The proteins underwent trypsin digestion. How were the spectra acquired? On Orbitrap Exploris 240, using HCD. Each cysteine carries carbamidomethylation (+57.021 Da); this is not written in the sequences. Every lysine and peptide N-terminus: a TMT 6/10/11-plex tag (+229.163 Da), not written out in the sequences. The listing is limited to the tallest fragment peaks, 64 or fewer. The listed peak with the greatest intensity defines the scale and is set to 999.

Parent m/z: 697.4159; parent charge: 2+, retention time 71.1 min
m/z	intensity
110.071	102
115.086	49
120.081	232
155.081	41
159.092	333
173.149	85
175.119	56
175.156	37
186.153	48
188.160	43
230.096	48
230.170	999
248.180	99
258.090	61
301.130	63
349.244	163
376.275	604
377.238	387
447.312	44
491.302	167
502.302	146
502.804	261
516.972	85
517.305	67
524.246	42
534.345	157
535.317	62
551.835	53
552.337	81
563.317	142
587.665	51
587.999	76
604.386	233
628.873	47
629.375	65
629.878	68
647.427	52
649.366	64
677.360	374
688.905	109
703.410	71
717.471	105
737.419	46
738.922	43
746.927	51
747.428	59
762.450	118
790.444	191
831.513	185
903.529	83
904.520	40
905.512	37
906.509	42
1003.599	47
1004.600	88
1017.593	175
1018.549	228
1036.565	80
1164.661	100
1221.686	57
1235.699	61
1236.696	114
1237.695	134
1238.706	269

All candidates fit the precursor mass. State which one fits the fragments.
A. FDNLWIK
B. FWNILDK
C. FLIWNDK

B; FWNILDK.

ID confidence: very strong, 99%
Annotation:
376.275 → y1
491.302 → y2
604.386 → y3
717.471 → y4
831.513 → y5
1017.593 → y6
377.238 → b1
563.317 → b2
677.360 → b3
790.444 → b4
903.529 → b5
1018.549 → b6
349.244 → a1
535.317 → a2
649.366 → a3
762.450 → a4
688.905 → precursor-NH3++
301.130 → internal WN
120.081 → F immonium
159.092 → W immonium
230.170 → cleaved tag